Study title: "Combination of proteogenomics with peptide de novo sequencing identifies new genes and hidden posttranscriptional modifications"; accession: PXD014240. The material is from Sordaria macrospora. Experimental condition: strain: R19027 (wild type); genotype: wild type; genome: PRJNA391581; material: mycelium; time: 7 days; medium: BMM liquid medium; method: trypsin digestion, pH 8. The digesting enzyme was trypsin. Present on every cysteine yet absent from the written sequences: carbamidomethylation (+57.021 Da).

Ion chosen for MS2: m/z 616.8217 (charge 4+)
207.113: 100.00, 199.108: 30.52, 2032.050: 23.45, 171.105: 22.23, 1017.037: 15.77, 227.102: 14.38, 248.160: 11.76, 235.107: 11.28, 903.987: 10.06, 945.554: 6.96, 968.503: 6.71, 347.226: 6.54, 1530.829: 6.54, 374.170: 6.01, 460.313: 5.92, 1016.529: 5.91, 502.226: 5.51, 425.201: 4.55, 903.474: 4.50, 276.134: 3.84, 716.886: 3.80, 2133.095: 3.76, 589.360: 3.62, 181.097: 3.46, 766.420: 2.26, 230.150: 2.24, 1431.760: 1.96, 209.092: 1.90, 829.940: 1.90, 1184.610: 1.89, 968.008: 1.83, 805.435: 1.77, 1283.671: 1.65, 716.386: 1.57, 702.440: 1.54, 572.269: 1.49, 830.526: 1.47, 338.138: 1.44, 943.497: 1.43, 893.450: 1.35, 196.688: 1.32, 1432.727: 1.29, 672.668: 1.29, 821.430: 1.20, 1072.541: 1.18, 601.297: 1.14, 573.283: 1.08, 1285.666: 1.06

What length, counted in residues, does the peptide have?
It has 21 residues.

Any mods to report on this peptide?
No, none to report.

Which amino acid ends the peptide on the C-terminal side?
K, lysine.

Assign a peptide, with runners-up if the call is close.
SFPTPEFQVDENKDKLEIVTK (99%)

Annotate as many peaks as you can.
181.097: int(PT-H2O); 199.108: int(PT); 207.113: a2; 209.092: int(PE-H2O); 227.102: int(PE); 230.150: y2-H2O; 235.107: b2; 248.160: y2; 276.134: int(FQ); 347.226: y3; 374.170: int(PEF); 425.201: int(PTPE); 460.313: y4; 502.226: int(PEFQ); 572.269: int(PTPEF); 589.360: y5; 601.297: int(PEFQV); 702.440: y6; 716.386: y12++; 821.430: y14-NH3++; 829.940: y14++; 830.526: y7; 903.474: y15++; 945.554: y8; 968.008: y16++; 1016.529: y17++; 1431.760: y12; 1530.829: y13; 2032.050: y17; 2133.095: y18